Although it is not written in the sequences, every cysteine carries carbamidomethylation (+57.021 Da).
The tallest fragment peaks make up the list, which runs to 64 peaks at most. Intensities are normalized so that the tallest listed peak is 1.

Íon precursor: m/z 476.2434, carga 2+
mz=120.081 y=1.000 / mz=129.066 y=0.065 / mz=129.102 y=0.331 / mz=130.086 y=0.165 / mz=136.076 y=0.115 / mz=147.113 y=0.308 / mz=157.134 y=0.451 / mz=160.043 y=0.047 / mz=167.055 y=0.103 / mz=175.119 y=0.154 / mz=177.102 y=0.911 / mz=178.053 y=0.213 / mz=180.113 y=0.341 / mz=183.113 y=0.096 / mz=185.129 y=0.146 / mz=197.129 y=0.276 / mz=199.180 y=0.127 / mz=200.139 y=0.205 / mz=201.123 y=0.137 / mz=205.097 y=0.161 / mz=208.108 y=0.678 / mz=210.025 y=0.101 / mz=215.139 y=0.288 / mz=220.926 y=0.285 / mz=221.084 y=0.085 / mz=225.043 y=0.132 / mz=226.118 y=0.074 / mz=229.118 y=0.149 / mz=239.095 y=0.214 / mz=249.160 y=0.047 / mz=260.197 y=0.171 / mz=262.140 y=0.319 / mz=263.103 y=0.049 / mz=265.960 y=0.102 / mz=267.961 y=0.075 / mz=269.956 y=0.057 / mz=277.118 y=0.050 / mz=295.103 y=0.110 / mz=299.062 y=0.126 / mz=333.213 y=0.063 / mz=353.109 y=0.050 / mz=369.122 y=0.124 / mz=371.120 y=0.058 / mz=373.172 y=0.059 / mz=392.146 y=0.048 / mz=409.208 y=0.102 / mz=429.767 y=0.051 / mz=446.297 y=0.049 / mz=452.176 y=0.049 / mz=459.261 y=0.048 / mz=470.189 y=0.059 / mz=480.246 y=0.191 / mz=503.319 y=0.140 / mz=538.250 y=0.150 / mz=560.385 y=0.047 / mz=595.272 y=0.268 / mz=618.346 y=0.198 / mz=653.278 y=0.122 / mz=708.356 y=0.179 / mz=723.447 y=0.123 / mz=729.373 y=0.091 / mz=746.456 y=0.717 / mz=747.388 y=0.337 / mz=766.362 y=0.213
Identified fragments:
mz,ion
120.081,immonium F
177.102,a2
747.388,y7
129.102,y1-H2O
147.113,y1
215.139,y4-NH3++
618.346,y6
260.197,y2
130.086,y1-NH3
205.097,b2
503.319,y5
729.373,y7-H2O
446.297,y4
392.146,internal FED
Rank 1: GFEDGSVLK (0.99)
Chemical formula: C42H66N10O15
Calculated monoisotopic mass: 950.4709 Da
Backbone bonds with an ion: 6 of 8
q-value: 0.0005
Source protein: Ubiquitin carboxyl-terminal hydrolase isozyme L1 (UCHL1, P09936)
Location: 107-115
Species: Homo sapiens
Observed mass: 950.472 Da
Residues the ladder does not order: G1-F2, S6-V7

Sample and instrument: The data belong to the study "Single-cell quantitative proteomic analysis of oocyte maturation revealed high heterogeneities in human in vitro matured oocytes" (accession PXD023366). The biological material was derived from Homo sapiens. The sample: material: oocyte (single cell); time: germinal vesicle stage; treatment: none (immature). Digest: trypsin. Instrument: Q Exactive HF, HCD.